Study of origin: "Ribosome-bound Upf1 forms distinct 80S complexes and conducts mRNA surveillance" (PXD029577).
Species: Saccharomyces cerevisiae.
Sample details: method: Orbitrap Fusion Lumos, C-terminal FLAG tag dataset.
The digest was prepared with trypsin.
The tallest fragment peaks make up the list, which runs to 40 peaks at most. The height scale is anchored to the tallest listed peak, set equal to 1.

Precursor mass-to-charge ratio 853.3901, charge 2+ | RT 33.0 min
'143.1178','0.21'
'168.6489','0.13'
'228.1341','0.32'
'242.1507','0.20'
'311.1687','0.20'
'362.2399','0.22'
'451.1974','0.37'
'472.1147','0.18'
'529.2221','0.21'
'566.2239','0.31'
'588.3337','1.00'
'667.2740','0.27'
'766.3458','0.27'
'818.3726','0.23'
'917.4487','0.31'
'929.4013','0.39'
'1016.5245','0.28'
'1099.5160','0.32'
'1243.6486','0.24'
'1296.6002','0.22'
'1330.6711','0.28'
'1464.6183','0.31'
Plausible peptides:
* IQSYDGLYVTDGC[Carbamidomethyl]SK (confidence 99%)
Mods: carbamidomethylation on C13; Calculated mass: 1704.7665 Da; Precursor mass error: -0.5 ppm; Explained intensity: 41%; Species: Saccharomyces cerevisiae; Measured neutral mass: 1704.766 Da; Residues whose order the peaks leave open: I1-Q2, S3-D5, G6-L7, G12-K15
Annotated peaks:
| m/z | ion |
|---|---|
| 242.1507 | b2 |
| 311.1687 | b3-H2O |
| 451.1974 | y4 |
| 566.2239 | y5 |
| 667.2740 | y6 |
| 766.3458 | y7 |
| 929.4013 | y8 |
| 1099.5160 | y10 |
| 1464.6183 | y13 |